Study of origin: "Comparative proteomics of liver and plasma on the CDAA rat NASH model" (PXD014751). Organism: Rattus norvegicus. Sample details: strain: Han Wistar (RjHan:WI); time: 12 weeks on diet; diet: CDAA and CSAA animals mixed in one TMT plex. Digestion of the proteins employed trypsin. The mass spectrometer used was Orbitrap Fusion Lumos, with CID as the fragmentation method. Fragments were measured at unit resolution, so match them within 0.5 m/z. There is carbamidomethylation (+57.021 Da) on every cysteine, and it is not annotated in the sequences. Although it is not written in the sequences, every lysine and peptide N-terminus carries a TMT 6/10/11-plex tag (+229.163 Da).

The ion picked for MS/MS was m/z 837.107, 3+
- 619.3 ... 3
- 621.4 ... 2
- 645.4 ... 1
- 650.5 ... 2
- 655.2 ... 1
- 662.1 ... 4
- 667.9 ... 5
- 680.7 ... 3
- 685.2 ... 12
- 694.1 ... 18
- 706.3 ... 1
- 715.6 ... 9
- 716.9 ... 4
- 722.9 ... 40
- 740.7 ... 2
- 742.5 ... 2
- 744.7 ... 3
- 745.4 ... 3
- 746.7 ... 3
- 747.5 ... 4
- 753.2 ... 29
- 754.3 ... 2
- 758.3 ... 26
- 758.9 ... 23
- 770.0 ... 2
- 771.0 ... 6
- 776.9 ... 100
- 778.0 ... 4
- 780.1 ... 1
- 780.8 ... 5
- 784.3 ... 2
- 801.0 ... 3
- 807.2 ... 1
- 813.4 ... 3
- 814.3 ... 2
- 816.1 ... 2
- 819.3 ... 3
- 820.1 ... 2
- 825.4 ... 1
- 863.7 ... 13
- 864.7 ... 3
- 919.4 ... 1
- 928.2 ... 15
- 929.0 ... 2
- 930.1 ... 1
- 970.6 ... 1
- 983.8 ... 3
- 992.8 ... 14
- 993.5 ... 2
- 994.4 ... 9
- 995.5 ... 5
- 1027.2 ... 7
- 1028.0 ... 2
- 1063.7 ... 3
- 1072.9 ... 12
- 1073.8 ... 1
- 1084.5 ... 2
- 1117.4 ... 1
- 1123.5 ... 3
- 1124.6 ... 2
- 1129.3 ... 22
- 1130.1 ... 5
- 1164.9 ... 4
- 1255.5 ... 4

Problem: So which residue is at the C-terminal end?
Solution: Tyrosine, Y.

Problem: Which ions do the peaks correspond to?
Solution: 694.1 -> b8++, 758.3 -> b9++, 784.3 -> y6, 863.7 -> b11++, 928.2 -> b12++, 992.8 -> b13++, 994.4 -> y8, 995.5 -> y8 13C, 1072.9 -> b14++, 1123.5 -> y9, 1124.6 -> y9 13C, 1129.3 -> b15++

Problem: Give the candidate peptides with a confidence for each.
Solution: LILDSEEKEPLEECLAY 99%

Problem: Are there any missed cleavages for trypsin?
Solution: 1 left uncut: after K8.

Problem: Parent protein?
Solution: FAD synthase (rCG_62600, A6J6F7), residues 228 to 244; the same sequence is also encoded elsewhere (other genes: 1).